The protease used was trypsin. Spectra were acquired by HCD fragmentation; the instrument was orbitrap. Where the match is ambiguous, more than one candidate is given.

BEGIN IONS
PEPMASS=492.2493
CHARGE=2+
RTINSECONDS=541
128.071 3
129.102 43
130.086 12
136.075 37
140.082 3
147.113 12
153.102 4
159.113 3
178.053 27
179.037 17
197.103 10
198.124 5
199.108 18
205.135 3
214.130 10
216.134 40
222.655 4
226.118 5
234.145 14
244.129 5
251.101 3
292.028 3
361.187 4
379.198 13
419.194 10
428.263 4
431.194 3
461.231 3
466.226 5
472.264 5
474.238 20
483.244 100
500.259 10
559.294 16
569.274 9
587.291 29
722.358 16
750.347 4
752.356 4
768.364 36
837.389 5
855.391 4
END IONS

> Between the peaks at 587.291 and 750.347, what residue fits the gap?
Difference 163.056, in line with tyrosine (Y) (residue mass 163.063).

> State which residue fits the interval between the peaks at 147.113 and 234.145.
Gap of 87.032 observed, consistent with residue mass 87.032 for serine (S).

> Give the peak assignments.
y1 +K 147.113
y2 +S 234.145
b2 +GR 214.130
b6 500.259
b7 +S 587.291
b8 +Y 750.347
b9 +S 837.389
b9++ 419.194
y1-H2O 129.102
y1-NH3 130.086
y2-H2O 216.134
y3-H2O 379.198
y4-H2O 466.226
y8-H2O 752.356
b2-NH3 197.103
b7-H2O 569.274
a6 472.264
a7 559.294
a8 722.358
p-H2O++ 483.244
SY internal 251.101
imm. Y 136.075

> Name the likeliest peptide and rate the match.
- GRGGATSYSK | 98%

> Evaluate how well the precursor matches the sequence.
Theoretical m/z 492.2489; mass error +0.9 ppm.

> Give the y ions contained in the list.
y1 and y2.

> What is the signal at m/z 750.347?
The identity of the m/z 750.347 peak is b8: the first 8 residues (GRGGATSY), charge 1+.